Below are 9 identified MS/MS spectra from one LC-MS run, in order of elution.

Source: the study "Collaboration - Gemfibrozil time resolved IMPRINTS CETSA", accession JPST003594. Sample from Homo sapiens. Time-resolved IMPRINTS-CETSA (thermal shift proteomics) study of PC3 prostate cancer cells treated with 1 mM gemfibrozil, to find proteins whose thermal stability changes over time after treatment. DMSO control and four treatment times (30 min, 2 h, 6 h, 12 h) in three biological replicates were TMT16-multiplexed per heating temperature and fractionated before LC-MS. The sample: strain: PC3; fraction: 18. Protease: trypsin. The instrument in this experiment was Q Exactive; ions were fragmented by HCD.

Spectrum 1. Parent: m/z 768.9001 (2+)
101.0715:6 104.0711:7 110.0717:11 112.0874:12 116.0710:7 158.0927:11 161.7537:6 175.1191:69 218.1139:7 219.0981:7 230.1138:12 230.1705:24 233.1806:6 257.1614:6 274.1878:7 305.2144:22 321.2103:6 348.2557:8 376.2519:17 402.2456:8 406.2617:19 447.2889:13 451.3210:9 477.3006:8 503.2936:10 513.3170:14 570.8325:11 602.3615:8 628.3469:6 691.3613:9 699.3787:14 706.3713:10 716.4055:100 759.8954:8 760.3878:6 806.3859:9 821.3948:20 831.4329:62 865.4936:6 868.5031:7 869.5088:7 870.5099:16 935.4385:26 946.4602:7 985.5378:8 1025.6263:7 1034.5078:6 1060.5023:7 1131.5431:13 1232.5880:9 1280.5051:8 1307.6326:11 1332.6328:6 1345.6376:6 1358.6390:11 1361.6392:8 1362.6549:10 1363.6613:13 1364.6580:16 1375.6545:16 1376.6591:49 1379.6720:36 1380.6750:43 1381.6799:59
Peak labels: y1 175.1191 | y2 274.1878 | y3 402.2456 | y4 503.2936 | y5 602.3615 | y6 716.4055 | y7 831.4329 | y8 946.4602 | y9 1060.5023 | y10 1131.5431 | b1 406.2617 | b2 477.3006 | b4 706.3713 | b5 821.3948 | b6 935.4385 | b7 1034.5078 | y1-17 158.0927 | y2-17 257.1614 | y6-17 699.3787 | precursor-18(2+) 759.8954 | precursor-17(2+) 760.3878 | internal TQ 230.1138 | imm Q 101.0715 | imm R-17 112.0874 | whole tag 305.2144
Top candidate: [TMTpro]-TANDDNVTQVR [99%]
Elemental formula: C56[13C]7H106N18[15N]2O24 | From protein: Catalase (CAT, P04040) | Peptide ends: one end was not made by the enzyme

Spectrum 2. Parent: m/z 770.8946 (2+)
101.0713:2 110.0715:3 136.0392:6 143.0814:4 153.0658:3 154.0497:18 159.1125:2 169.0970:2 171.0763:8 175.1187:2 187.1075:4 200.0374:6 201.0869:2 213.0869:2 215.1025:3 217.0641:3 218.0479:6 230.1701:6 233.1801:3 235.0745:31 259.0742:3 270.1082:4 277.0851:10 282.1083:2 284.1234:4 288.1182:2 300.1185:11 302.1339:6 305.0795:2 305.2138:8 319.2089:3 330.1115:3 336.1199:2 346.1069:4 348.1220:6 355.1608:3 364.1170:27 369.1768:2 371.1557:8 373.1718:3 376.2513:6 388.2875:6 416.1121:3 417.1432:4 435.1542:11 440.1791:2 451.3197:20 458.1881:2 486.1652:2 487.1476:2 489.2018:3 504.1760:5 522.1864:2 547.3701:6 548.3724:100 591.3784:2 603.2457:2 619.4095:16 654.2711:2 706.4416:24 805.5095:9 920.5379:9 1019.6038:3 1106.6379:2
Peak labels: y1 451.3197 | y2 548.3724 | y3 619.4095 | y4 706.4416 | y5 805.5095 | y6 920.5379 | y7 1019.6038 | y8 1106.6379 | b2 235.0745 | b3 364.1170 | b4 435.1542 | b5 522.1864 | b2-64 171.0763 | b2-18 217.0641 | b3-64 300.1185 | b3-18 346.1069 | b4-64 371.1557 | b4-18 417.1432 | b5-64 458.1881 | b5-18 504.1760 | b6-18 603.2457 | a3 336.1199 | internal SV-28 159.1125 | internal AP 169.0970 | internal SV 187.1075 | internal EA 201.0869 | internal VD 215.1025 | internal M[Oxidation]E-18 259.0742 | internal EAS-18 270.1082 | internal M[Oxidation]E 277.0851 | internal SVD-18 284.1234 | internal EAS 288.1182 | internal SVD 302.1339 | internal M[Oxidation]EA-18 330.1115 | internal M[Oxidation]EA 348.1220 | internal ASVD 373.1718 | whole tag 305.2138
Top candidate: SM[Oxidation]EASVDVSAPK[TMTpro] [99%]
Elemental formula: C58[13C]7H110N14[15N]2O24S | From protein: Protein AHNAK2 (AHNAK2, Q8IVF2)

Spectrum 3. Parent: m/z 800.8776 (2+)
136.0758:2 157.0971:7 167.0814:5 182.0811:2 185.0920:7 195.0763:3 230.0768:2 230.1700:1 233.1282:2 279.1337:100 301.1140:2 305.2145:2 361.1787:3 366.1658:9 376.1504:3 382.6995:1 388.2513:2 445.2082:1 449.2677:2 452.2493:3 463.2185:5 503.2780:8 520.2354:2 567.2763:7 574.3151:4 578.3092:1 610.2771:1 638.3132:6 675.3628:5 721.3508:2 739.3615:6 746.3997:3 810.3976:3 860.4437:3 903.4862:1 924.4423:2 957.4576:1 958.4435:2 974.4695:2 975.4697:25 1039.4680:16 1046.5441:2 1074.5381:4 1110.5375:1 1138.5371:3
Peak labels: y1 182.0811 | y2 279.1337 | y3 366.1658 | y4 463.2185 | b1 452.2493 | b2 567.2763 | b3 638.3132 | b4 739.3615 | b5 810.3976 | b6 924.4423 | b7 1039.4680 | b8 1138.5371 | y4-18 445.2082 | b2-64 503.2780 | b3-64 574.3151 | b4-64 675.3628 | b4-18 721.3508 | b5-64 746.3997 | b6-64 860.4437 | b7-64 975.4697 | b8-64 1074.5381 | a8 1110.5375 | internal PS-28 157.0971 | internal PS-18 167.0814 | internal PS 185.0920 | internal ND 230.0768 | internal AND 301.1140 | imm Y 136.0758 | whole tag 305.2145
Top candidate: [TMTpro]-M[Oxidation]DATANDVPSPY [99%]
Elemental formula: C62[13C]7H106N14[15N]2O25S | From protein: Protein disulfide-isomerase A3 (PDIA3, P30101) | Peptide ends: one end was not made by the enzyme

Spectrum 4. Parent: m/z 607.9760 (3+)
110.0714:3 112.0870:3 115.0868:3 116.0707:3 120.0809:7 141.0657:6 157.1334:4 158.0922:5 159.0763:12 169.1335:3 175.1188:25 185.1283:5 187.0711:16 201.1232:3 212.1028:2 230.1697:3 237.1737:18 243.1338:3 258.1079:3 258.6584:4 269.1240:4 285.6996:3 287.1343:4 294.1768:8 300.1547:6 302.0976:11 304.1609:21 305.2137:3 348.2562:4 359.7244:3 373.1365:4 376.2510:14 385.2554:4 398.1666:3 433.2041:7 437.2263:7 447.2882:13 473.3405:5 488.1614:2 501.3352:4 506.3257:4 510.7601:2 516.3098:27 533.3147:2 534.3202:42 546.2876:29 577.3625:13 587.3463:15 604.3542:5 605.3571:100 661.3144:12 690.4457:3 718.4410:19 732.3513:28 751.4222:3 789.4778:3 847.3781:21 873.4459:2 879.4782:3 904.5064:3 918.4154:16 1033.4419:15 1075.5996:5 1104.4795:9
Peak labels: y1 175.1188 | y2 304.1609 | y3 433.2041 | y4 546.2876 | y5 661.3144 | y6 732.3513 | y7 847.3781 | y8 918.4154 | y9 1033.4419 | y10 1104.4795 | b1 376.2510 | b2 447.2882 | b3 534.3202 | b4 605.3571 | b5 718.4410 | b6 789.4778 | b7 904.5064 | y1-17 158.0922 | y2-17 287.1343 | b3-18 516.3098 | b4-18 587.3463 | a1 348.2562 | a3 506.3257 | a4 577.3625 | a5 690.4457 | internal AS-18 141.0657 | internal AL-28 157.1334 | internal AS 159.0763 | internal AL 185.1283 | internal AD 187.0711 | internal LE 243.1338 | internal ADA 258.1079 | internal LAD 300.1547 | internal DAD 302.0976 | internal ADAD 373.1365 | imm R-17 112.0870 | whole tag 305.2137
Top candidate: [TMTpro]-AASALADADADLEER [99%]
Elemental formula: C69[13C]7H125N19[15N]2O30 | From protein: Charged multivesicular body protein 2a (CHMP2A, O43633) | Peptide ends: one end was not made by the enzyme

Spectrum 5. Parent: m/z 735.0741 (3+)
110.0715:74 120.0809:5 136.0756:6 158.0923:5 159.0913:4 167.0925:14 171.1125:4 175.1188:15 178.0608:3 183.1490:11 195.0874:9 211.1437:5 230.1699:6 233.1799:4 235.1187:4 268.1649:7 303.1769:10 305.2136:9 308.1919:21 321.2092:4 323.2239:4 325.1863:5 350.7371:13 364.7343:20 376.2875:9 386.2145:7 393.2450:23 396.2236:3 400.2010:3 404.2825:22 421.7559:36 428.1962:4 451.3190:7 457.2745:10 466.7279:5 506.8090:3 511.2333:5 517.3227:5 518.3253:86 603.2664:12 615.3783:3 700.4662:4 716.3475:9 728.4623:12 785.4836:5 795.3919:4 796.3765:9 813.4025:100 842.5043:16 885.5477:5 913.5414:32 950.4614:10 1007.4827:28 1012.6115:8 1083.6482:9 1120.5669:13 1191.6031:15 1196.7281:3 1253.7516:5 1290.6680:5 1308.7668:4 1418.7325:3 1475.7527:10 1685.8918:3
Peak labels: y1 175.1188 | y3 303.1769 | y4 386.2145 | y6 603.2664 | y7 716.3475 | y8 813.4025 | y9 950.4614 | y10 1007.4827 | y11 1120.5669 | y12 1191.6031 | y13 1290.6680 | y15 1418.7325 | y16 1475.7527 | y18 1685.8918 | b1 404.2825 | b2 518.3253 | b3 615.3783 | b4 728.4623 | b5 785.4836 | b6 842.5043 | b7 913.5414 | b8 1012.6115 | b9 1083.6482 | b10 1196.7281 | b11 1253.7516 | y1-17 158.0923 | y8-18 795.3919 | y8-17 796.3765 | y9-18(2+) 466.7279 | a1 376.2875 | a4 700.4662 | a7 885.5477 | internal GH-28 167.0925 | internal LG 171.1125 | internal PL-28 183.1490 | internal GH 195.0874 | internal PL 211.1437 | internal HP 235.1187 | internal PLG 268.1649 | internal NPL 325.1863 | internal PLGGA 396.2236 | internal PLGC[Carbamidomethyl] 428.1962 | internal PLGC[Carbamidomethyl]T[Dehydrated] 511.2333 | imm H 110.0715 | whole tag 305.2136
Top candidate: [TMTpro]-VNPLGGAVALGHPLGC[Carbamidomethyl]T[Dehydrated]GAR [90%]
Elemental formula: C90[13C]7H160N28[15N]2O26S | From protein: 3-ketoacyl-CoA thiolase, peroxisomal (ACAA1, P09110)

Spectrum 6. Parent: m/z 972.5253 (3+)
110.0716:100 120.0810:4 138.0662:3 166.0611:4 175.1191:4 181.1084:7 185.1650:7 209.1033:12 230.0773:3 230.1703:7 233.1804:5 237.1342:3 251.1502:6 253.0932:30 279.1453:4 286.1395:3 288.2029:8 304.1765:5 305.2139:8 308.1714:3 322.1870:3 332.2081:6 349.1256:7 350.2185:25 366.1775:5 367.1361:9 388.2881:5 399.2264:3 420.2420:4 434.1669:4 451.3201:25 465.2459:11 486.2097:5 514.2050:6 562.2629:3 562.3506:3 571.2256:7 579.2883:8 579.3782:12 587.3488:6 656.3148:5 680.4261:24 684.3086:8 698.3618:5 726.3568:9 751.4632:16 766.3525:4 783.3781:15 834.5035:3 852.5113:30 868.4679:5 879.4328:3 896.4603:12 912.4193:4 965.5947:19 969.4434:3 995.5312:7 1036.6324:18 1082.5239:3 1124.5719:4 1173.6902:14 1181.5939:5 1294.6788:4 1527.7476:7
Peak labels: y1 451.3201 | y2 579.3782 | y3 680.4261 | y4 751.4632 | y5 852.5113 | y6 965.5947 | y7 1036.6324 | y8 1173.6902 | y8(2+) 587.3488 | b3 350.2185 | b4 465.2459 | b5 579.2883 | b6 726.3568 | b7 783.3781 | b8 896.4603 | b9 995.5312 | b10 1124.5719 | b11 1181.5939 | b12 1294.6788 | y2-17 562.3506 | y5-18 834.5035 | b3-18 332.2081 | b5-17 562.2629 | b7-17 766.3525 | b8-17 879.4328 | a2 185.1650 | a6 698.3618 | a8 868.4679 | internal HA-28 181.1084 | internal HA 209.1033 | internal DN 230.0773 | internal VH 237.1342 | internal IH 251.1502 | internal HD 253.0932 | internal VEG 286.1395 | internal VHA 308.1714 | internal HAI 322.1870 | internal IHD 366.1775 | internal HDN 367.1361 | internal GIVE 399.2264 | internal DNFG 434.1669 | internal HDNF 514.2050 | imm H 110.0716 | imm F 120.0810 | whole tag 305.2139
Top candidate: VIHDNFGIVEGLM[Oxidation]TTVHAITATQK[TMTpro] [99%]
Elemental formula: C123[13C]7H212N32[15N]2O39S | From protein: Glyceraldehyde-3-phosphate dehydrogenase (GAPDH, P04406)

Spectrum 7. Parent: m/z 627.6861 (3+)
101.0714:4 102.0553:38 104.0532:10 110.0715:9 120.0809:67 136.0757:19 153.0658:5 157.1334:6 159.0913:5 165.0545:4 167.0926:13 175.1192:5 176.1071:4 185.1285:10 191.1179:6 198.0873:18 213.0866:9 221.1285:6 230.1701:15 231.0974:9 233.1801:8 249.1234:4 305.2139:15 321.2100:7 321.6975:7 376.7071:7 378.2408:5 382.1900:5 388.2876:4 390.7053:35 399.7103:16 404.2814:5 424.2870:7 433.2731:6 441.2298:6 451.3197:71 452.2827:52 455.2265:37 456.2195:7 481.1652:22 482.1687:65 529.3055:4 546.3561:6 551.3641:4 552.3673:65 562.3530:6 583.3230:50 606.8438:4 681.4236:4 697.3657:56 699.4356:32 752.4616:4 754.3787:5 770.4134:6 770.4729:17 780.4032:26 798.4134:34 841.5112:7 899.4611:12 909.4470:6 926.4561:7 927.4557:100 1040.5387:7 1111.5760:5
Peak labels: y1 451.3197 | y2 552.3673 | y3 699.4356 | y4 770.4729 | y5 841.5112 | b1 452.2827 | b2 583.3230 | b3 697.3657 | b4 798.4134 | b5 927.4557 | b6 1040.5387 | b7 1111.5760 | y3-18 681.4236 | y4-18 752.4616 | b4-18 780.4032 | b5-18 909.4470 | a1 424.2870 | a4 770.4134 | a5 899.4611 | internal LA-28 157.1334 | internal LA 185.1285 | internal TE-18 213.0866 | internal FT-28 221.1285 | internal TE 231.0974 | internal FT 249.1234 | imm E 102.0553 | imm M 104.0532 | imm F 120.0809 | whole tag 305.2139
Top candidate: [TMTpro]-FMNTELAAFTK[TMTpro] [99%]
Elemental formula: C74[13C]14H139N15[15N]4O23S | From protein: Protein S100-A11 (S100A11, P31949) | Peptide ends: one end was not made by the enzyme

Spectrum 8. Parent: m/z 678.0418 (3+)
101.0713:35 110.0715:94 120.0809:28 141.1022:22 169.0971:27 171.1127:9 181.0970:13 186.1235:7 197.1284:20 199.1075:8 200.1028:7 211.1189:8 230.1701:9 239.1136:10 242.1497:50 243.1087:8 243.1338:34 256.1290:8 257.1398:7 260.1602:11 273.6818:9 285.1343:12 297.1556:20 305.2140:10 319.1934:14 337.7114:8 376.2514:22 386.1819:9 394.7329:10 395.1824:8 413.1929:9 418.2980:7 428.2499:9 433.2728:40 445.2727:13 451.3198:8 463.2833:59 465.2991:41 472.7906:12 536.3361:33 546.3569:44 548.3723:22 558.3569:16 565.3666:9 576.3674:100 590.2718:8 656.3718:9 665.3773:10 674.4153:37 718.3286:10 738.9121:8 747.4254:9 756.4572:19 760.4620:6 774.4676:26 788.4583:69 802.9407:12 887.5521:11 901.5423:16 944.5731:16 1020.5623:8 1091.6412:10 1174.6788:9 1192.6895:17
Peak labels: y2 260.1602 | y4 428.2499 | b1 376.2514 | b2 463.2833 | b3 576.3674 | b5 774.4676 | b6 887.5521 | b7 944.5731 | b8 1091.6412 | b9 1192.6895 | b10(2+) 665.3773 | b11(2+) 738.9121 | b12(2+) 802.9407 | y2-18 242.1497 | y2-17 243.1338 | b2-18 445.2727 | b3-18 558.3569 | b5-18 756.4572 | b9-18 1174.6788 | b10-18(2+) 656.3718 | a3 548.3723 | internal PA-28 141.1022 | internal PA 169.0971 | internal LG 171.1127 | internal PT-18 181.0970 | internal PT 199.1075 | internal AQ 200.1028 | internal TH-28 211.1189 | internal TH 239.1136 | internal HF-28 257.1398 | internal HF 285.1343 | internal QPA 297.1556 | internal FTH 386.1819 | internal HFQ 413.1929 | imm Q 101.0713 | imm H 110.0715 | imm F 120.0809 | whole tag 305.2140
Top candidate: [TMTpro]-ASLPTLGFTHFQPAQL [99%]
Elemental formula: C89[13C]7H147N21[15N]2O25 | From protein: Adenylosuccinate lyase (ADSL, P30566) | Peptide ends: one end was not made by the enzyme

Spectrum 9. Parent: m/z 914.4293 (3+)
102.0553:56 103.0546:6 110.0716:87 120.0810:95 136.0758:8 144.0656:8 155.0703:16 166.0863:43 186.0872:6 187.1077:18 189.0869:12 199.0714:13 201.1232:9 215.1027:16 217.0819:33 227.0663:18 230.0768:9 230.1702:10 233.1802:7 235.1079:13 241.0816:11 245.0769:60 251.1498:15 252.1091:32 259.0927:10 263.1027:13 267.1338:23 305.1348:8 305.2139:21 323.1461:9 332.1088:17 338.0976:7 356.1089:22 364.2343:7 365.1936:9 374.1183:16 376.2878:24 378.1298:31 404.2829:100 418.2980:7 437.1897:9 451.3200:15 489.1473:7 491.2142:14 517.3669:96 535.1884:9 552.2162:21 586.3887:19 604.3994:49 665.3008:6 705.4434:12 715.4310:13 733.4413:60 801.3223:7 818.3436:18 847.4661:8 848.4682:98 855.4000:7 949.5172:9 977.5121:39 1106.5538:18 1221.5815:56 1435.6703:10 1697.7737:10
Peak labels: y1 166.0863 | y2 267.1338 | y7 818.3436 | b1 404.2829 | b2 517.3669 | b3 604.3994 | b4 733.4413 | b5 848.4682 | b6 977.5121 | b7 1106.5538 | b8 1221.5815 | b10 1435.6703 | b12 1697.7737 | y7-17 801.3223 | b3-18 586.3887 | b4-18 715.4310 | a1 376.2878 | a4 705.4434 | a6 949.5172 | internal NA 186.0872 | internal DV-28 187.1077 | internal SE-28 189.0869 | internal SE-18 199.0714 | internal LS 201.1232 | internal DV 215.1027 | internal SE 217.0819 | internal ED-18 227.0663 | internal ND 230.0768 | internal DF-28 235.1079 | internal EE-18 241.0816 | internal ED 245.0769 | internal IH 251.1498 | internal HN 252.1091 | internal EE 259.0927 | internal DF 263.1027 | internal HNA 323.1461 | internal SED 332.1088 | internal EDE-18 356.1089 | internal IIH 364.2343 | internal IHN 365.1936 | internal EDE 374.1183 | internal DFD 378.1298 | internal HNAN 437.1897 | internal DEED 489.1473 | internal DFDI 491.2142 | imm E 102.0553 | imm H 110.0716 | imm F 120.0810 | whole tag 305.2139
Top candidate: [TMTpro]-VLSEDEEDVDFDIIHNANDTF [99%]
Elemental formula: C113[13C]7H178N26[15N]2O45 | From protein: Filamin-B (FLNB, O75369) | Peptide ends: one end was not made by the enzyme